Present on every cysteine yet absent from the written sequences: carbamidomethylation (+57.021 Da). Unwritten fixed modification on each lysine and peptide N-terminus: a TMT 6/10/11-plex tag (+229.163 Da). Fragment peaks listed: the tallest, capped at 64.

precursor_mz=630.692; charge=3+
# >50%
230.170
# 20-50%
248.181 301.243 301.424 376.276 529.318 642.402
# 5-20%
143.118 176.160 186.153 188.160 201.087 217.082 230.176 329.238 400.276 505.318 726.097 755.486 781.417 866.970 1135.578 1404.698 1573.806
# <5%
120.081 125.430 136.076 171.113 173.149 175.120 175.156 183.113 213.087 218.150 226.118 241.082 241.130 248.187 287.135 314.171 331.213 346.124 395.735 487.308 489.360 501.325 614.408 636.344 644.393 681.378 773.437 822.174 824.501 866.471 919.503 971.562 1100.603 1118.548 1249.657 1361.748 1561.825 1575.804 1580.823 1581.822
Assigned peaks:
  376.276 y1
  505.318 y2
  331.213 y3++
  395.735 y4++
  919.503 y5
  1135.578 y7
  1361.748 y9
  681.378 y9++
  1561.825 y11
  781.417 y11++
  329.238 b1
  400.276 b2
  529.318 b3
  642.402 b4
  755.486 b5
  971.562 b7
  1100.603 b8
  487.308 y2-H2O
  644.393 y3-NH3
  773.437 y4-NH3
  1118.548 y7-NH3
  824.501 b6-H2O
  301.243 a1
  501.325 a3
  614.408 a4
  201.087 int AE
  217.082 int SE
  314.171 int AEL
  346.124 int SEE
  230.170 tag ion
Plausible peptides:
- VAELLSEEEREK, probability 99%
Modified residues: only the fixed ones
Explained intensity: 68%
From protein: Janus kinase and microtubule-interacting protein 3 (Jakmip3, Q5DTN8)
Precursor neutral mass: 1889.054 Da

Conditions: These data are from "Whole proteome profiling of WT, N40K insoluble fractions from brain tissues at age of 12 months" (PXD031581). Organism of origin: Mus musculus. Recorded for this sample: run type: fraction series; material: hippocampus; time: 12 months of age; extract: RIPA-insoluble fraction (8 M urea, 2% SDS); tmt mix: wild type and N40K transgenic; fraction: 36. Digestion: trypsin. Mass spectrometer Q Exactive HF, fragmentation HCD.